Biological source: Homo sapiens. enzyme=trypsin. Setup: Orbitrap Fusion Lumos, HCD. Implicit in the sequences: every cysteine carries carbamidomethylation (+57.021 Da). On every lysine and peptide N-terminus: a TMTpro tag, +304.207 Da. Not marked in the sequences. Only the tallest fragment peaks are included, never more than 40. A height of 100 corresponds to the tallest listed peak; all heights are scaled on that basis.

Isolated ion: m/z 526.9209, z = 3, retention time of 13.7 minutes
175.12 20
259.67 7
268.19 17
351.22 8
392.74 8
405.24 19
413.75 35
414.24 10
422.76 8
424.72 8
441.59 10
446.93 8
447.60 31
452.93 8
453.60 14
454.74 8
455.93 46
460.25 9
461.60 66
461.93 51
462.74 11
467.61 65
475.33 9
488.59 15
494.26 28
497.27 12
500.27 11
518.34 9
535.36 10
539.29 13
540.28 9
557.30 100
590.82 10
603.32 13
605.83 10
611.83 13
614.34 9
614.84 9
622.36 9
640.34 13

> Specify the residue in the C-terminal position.
The residue is arginine (R).

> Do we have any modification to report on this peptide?
Yes. Present: phosphorylation on S3 and phosphorylation on T5.

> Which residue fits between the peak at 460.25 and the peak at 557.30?
It works out to 97.05, which fits proline (P) (residue mass 97.05).

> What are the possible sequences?
GRS(+79.97)RT(+79.97)PPTSR
Confidence: almost certain, 99%

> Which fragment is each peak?
mz,ion
175.12,y1
259.67,b2++
460.25,y4
462.74,b5-H3PO4++
494.26,precursor-H3PO4+++
518.34,b2
539.29,y5-H2O
540.28,y5-NH3
557.30,y5
640.34,y6-H3PO4

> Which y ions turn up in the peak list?
y1, y4 and y5.